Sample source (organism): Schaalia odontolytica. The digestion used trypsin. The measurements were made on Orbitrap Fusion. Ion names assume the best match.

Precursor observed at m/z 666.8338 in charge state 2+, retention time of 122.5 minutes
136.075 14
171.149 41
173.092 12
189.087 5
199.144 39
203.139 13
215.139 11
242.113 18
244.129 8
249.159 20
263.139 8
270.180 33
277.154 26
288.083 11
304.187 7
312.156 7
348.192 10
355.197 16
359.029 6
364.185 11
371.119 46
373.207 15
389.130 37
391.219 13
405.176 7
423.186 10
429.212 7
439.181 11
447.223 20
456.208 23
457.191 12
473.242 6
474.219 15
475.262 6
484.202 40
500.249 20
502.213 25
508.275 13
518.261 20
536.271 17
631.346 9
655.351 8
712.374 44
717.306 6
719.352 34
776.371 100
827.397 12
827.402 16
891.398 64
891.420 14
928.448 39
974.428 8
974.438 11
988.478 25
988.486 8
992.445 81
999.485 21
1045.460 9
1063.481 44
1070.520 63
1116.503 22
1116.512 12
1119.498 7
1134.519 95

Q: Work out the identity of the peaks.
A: 475.262: y4, 719.352: y6, 776.371: y7, 891.398: y8, 992.445: y9, 1063.481: y10, 1134.519: y11, 199.144: b2, 270.180: b3, 655.351: y6-CH4SO, 712.374: y7-CH4SO, 827.402: y8-CH4SO, 928.448: y9-CH4SO, 974.438: y9-H2O, 999.485: y10-CH4SO, 1070.520: y11-CH4SO, 1116.512: y11-H2O, 171.149: a2, 244.129: int AAT

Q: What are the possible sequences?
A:
1. VVAATDGPM[+15.9949]AQTR [99%]

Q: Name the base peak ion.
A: At m/z 776.371: y7, corresponding to the last 7 residues (GPMAQTR), charge 1+.

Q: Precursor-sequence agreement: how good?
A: Against the calculated m/z of 666.8325, the error is +2.0 ppm.

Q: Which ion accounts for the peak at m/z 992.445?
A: At m/z 992.445 the ion is y9, which denotes the last 9 residues (TDGPMAQTR), charge 1+.

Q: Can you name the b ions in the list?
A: b2 and b3.